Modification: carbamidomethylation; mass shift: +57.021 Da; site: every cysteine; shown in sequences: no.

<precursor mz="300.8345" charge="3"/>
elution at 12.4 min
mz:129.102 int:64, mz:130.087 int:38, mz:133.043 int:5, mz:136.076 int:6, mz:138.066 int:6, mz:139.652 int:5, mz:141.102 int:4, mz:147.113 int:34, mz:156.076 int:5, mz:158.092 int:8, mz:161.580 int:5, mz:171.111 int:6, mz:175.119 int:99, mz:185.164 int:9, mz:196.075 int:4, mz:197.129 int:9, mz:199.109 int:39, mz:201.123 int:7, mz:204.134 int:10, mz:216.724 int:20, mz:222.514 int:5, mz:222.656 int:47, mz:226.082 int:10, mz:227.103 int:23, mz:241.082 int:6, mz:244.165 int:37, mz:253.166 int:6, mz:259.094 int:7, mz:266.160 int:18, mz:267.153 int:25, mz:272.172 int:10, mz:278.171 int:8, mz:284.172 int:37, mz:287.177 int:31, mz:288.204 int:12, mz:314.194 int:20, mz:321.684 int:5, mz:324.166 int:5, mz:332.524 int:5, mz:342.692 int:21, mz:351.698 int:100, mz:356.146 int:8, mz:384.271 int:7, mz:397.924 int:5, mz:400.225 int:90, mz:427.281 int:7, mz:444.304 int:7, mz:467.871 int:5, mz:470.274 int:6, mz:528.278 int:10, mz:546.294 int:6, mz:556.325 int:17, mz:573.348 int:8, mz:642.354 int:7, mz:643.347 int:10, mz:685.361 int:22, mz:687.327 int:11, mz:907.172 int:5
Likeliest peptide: TPEEIRR (50%) / TPEELRR (50%)
Leucine and isoleucine cannot be told apart here.
What each peak is (best match):
158.092,y(1)-NH3
171.111,a(2)
175.119,y(1)
199.109,b(2)
222.656,y(3)²⁺
227.103,internal PE
241.082,internal EE-H2O
259.094,internal EE
267.153,y(6)³⁺
278.171,y(4)-H2O²⁺
287.177,y(4)²⁺
314.194,y(2)-NH3
342.692,y(5)-H2O²⁺
351.698,y(5)²⁺
356.146,internal PEE
400.225,y(6)²⁺
427.281,y(3)-NH3
444.304,y(3)
528.278,internal EEIR
556.325,y(4)-NH3
573.348,y(4)
685.361,y(5)-NH3

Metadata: Taxon: Mus musculus. Protease for the digest: trypsin. Spectra were recorded on Q Exactive using HCD fragmentation.